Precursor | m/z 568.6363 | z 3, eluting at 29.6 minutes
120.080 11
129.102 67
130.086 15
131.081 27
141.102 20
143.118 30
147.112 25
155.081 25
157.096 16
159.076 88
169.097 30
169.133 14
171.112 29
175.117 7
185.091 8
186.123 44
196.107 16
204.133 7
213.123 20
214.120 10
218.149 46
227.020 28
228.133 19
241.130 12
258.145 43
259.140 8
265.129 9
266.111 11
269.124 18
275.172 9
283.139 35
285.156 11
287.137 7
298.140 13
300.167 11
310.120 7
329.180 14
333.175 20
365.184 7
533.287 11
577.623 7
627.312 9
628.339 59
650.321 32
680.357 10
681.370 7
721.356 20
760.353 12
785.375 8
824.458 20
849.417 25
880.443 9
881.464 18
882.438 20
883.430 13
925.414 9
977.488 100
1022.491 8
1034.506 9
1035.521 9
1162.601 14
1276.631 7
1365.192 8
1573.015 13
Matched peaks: 147.112 (y1), 218.149 (y2), 333.175 (y3), 533.287 (y5), 680.357 (y6), 880.443 (y8), 977.488 (y9), 1162.601 (y10), 159.076 (b2), 258.145 (b3), 329.180 (b4), 824.458 (b8), 129.102 (y1-18), 130.086 (y1-17), 131.081 (a2), 228.133 (int GVA), 285.156 (int AVN), 298.140 (int PAE), 120.080 (Imm-F)
Best match: TGVAVNK[+57.0215]PAEFTVDAK
Confidence: likely
Neutral mass: 1702.887 Da

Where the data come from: The material is from Homo sapiens. Experimental condition: strain: HepG2-NTCP-K7; material: cell extract; time: 5 min; extract: streptavidin bead pull-down, urea elution. Proteins were proteolysed with trypsin. Fragmentation was carried out by HCD, with Orbitrap Exploris 480 as the instrument.